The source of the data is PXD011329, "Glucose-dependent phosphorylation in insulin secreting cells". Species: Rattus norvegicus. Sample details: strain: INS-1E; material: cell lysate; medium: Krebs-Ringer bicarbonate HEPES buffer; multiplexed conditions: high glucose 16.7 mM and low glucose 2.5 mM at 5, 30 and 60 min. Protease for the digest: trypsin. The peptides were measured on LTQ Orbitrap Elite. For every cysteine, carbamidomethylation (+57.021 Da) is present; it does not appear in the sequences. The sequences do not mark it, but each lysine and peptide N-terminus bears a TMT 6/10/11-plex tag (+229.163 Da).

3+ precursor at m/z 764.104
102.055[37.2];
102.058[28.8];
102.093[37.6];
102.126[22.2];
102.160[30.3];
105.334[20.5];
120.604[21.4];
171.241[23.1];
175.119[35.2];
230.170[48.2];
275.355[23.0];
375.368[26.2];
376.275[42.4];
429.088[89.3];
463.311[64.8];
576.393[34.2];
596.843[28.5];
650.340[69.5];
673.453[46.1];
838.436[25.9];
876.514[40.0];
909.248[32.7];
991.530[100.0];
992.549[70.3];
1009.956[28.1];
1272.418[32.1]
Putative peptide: FASDLIDPVTLDTPLSK [very likely]
Modifications: only the fixed ones | Molecular formula: C99[13C]8H174N20[15N]2O32 | Intensity explained: 42% | Order taken from the database: F1-D4, P8-T13
Assignments: 376.275 y1, 463.311 y2, 576.393 y3, 673.453 y4, 650.340 b4, 876.514 b6, 991.530 b7, 230.170 whole tag